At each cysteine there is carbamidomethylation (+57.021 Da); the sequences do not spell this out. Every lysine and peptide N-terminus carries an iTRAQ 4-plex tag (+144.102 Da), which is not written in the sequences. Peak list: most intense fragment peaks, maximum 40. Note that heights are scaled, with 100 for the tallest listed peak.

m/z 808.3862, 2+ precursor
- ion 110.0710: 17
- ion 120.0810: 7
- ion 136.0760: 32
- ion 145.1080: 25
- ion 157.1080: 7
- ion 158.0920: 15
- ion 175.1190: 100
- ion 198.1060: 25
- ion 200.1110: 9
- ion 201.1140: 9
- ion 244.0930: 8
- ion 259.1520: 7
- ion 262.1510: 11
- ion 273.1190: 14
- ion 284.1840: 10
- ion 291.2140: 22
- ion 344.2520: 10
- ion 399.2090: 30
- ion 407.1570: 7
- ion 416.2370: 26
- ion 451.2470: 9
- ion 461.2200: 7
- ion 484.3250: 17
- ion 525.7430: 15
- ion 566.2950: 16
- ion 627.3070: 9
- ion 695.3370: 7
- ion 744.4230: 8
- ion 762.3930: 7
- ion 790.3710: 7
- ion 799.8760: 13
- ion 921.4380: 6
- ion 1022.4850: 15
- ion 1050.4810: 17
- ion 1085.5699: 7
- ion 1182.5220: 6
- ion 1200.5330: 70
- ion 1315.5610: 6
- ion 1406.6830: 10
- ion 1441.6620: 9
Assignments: {"y1 +R": 175.1190, "y4 +YLD": 566.2950, "y5 +E": 695.3370, "y9": 1200.5330, "y10 +D": 1315.5610, "b2 +RD": 416.2370, "b6": 921.4380, "b6++": 461.2200, "b7 +E": 1050.4810, "b7++": 525.7430, "b10 +YLD": 1441.6620, "y1-H2O": 157.1080, "y1-NH3": 158.0920, "y2-NH3": 273.1190, "y9-H2O": 1182.5220, "b2-NH3": 399.2090, "b4-NH3": 627.3070, "b5-NH3": 790.3710, "a7": 1022.4850, "prec-NH3++": 799.8760, "internal NE": 244.0930, "internal YNE": 407.1570, "Imm-Y": 136.0760, "intact tag": 145.1080}
Putative peptide: RDPMYNEYLDR (0.99)
Elemental formula: C67[13C]3H106N19[15N]O22S
Mass error: -0.2 ppm
Protein: Golgi to ER traffic protein 4 homolog (Get4, Q9D1H7)
Organism: Mus musculus
Measured neutral mass: 1614.758 Da
Residues the ladder does not order: P3-N6, Y8-D10

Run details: The biological source of the sample is Mus musculus. Experimental condition: material: sperm; itraq mix: Cmtm4 knockout and wild type. The proteins underwent trypsin digestion. Mass spectrometer: Q Exactive.